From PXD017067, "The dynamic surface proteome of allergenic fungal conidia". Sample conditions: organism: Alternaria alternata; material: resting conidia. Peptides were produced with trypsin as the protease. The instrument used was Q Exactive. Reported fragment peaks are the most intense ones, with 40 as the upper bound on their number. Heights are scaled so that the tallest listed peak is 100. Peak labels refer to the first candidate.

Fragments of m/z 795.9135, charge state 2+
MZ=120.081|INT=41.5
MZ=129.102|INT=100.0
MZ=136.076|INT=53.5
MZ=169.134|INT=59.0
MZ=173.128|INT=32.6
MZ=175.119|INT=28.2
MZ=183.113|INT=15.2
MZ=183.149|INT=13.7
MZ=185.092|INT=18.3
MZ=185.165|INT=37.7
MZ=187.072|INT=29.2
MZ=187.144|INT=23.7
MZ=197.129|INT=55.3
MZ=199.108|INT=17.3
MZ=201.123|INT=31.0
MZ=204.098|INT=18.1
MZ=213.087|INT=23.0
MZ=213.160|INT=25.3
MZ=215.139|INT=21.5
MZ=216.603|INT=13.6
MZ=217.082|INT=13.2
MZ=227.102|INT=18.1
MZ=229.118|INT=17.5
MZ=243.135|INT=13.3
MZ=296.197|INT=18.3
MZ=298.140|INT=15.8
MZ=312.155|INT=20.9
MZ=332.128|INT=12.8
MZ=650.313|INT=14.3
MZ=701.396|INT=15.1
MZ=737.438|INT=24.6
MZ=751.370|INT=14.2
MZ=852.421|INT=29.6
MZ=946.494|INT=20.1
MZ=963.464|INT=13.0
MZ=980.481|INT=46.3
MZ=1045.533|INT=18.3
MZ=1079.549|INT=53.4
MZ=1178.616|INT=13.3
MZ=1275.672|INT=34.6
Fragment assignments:
Imm-Y	136.076
a2	173.128
b2-H2O	183.113
y2-NH3	187.072
b2	201.123
y2	204.098
internal PVV	296.197
b3-H2O	298.140
internal DPV	312.155
y7	852.421
y8	980.481
y9	1079.549
y10	1178.616
y11	1275.672
Leading candidate: ISDPVVQYRETVNA [confident]
Modifications: none
Formula: C69H111N19O24
Monoisotopic mass: 1589.8049 Da
Precursor mass error: +4.7 ppm
Protein match: Elongation factor 2 (AA0117_g10212, A0A177DKK1)
Location: 556-569
Stretches of unproven order: I1-S2, Y8-V12, N13-A14